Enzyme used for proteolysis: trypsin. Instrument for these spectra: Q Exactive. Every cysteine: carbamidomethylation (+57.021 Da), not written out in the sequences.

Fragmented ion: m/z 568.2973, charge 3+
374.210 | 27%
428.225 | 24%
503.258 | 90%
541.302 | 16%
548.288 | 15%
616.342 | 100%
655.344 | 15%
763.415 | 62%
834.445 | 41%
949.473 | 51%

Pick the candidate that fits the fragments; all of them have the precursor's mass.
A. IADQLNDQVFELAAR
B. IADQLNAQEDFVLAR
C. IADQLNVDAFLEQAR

Answer: C (IADQLNVDAFLEQAR). Matched b and y fragment ions: 2 for A, 2 for B and 8 for C.

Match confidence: high, 99%
Matched peaks: y3 (374.210), y4 (503.258), y5 (616.342), y6 (763.415), y7 (834.445), y8 (949.473), b5 (541.302), b6 (655.344)